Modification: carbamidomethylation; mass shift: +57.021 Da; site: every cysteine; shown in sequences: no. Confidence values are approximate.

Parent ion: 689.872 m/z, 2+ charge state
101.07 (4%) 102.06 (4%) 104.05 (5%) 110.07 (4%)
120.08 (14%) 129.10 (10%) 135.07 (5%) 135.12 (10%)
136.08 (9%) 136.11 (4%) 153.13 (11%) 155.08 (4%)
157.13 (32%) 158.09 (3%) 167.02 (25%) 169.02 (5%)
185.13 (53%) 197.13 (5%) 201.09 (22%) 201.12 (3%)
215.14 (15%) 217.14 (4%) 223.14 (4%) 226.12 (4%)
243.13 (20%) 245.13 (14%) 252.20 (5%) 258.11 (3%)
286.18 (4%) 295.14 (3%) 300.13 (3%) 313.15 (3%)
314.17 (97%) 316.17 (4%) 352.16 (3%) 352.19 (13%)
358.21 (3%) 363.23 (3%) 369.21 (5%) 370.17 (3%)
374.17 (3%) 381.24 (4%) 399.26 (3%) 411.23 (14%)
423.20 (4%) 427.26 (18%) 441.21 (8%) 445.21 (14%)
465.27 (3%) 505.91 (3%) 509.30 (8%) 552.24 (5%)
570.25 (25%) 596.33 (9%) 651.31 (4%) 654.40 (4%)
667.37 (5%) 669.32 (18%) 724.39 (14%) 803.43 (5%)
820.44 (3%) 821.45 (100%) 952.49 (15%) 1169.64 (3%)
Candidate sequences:
1) IAELMPGASGAEVK(+6.02) (high, 99%)
Mods: a heavy SILAC label on K14; Backbone bonds with an ion: 11 of 13; Protein match: 26S proteasome regulatory subunit 8 (Psmc5, P62196); Organism: Mus musculus; Observed mass: 1377.729 Da; Order not shown by the fragments: I1-A2, G10-A11
Fragment annotation: Imm-E (102.06), Imm-M (104.05), y1-H2O (135.12), y1-NH3 (136.11), y1 (153.13), int. PG (155.08), a2 (157.13), b2 (185.13), int. AE (201.09), int. EL-CO (215.14), int. LM-CO (217.14), int. PGA (226.12), int. EL (243.13), int. LM (245.13), y2 (252.20), int. GAE (258.11), a3 (286.18), int. PGAS (313.15), b3 (314.17), y3-H2O (363.23), int. PGASG (370.17), int. ELM (374.17), y3 (381.24), a4 (399.26), y9++ (411.23), b4 (427.26), int. PGASGA (441.21), int. AELM (445.21), y5 (509.30), y6 (596.33), y7 (667.37), y8 (724.39), y9-H2O (803.43), y9 (821.45), y10 (952.49)

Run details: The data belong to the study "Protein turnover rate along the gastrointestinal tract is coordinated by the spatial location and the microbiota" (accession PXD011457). Origin (species): Mus musculus. Experimental condition: treatment: germ-free. Peptides were generated by digestion with trypsin. Fragmentation method: HCD.